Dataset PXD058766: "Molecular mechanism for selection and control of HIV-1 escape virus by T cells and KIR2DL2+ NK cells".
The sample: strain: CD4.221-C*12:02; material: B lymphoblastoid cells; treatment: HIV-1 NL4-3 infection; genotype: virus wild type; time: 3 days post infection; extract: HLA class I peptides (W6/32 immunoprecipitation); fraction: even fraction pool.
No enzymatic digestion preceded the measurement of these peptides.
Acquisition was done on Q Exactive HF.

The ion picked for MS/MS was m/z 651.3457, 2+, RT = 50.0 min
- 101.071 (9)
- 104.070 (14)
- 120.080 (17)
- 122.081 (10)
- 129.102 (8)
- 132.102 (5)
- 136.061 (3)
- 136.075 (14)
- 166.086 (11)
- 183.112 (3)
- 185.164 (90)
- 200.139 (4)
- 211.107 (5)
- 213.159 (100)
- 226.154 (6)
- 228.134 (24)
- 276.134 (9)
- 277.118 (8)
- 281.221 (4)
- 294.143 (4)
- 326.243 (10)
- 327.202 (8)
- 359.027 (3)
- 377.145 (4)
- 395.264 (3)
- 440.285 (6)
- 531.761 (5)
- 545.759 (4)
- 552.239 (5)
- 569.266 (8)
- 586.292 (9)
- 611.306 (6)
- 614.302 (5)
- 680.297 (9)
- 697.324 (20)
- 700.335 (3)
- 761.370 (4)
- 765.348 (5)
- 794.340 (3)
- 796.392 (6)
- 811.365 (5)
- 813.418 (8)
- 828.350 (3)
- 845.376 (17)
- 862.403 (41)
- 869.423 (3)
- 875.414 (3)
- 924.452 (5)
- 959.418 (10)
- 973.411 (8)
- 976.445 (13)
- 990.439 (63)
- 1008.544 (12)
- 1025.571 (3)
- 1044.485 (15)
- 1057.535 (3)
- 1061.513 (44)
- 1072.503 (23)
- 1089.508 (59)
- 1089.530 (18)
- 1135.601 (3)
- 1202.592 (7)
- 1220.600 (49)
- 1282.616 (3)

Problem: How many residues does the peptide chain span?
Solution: Length: 11 residues.

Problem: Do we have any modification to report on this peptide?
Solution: None to report.

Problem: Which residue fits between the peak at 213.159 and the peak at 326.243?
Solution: Between the peaks lies a gap of 113.084, matching leucine or isoleucine (L/I), for which the residue mass is 113.084.

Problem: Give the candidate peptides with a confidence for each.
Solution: IVINPKDNNQF
Match probability: 99%
Alternative assignments: none in contention

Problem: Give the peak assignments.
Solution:
- 213.159: b2+
- 185.164: a2+
- 862.403: y7+
- 228.134: int. IN
- 1072.503: y9-NH3+
- 697.324: int. PKDNNQ
- 1089.530: y9+
- 845.376: y7-NH3+
- 120.080: immonium F
- 976.445: y8+
- 1008.544: b9+
- 166.086: y1+
- 326.243: b3+
- 959.418: y8-NH3+
- 276.134: y2-H2O+
- 101.071: immonium Q
- 586.292: y10-NH3++
- 569.266: int. PKDNN
- 327.202: int. VIN
- 277.118: y2-NH3+
- 440.285: b4+
- 226.154: int. PK
- 765.348: y6+
- 294.143: y2+
- 200.139: int. IN-CO

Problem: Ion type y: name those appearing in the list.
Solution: y1, y2, y6, y7, y8 and y9.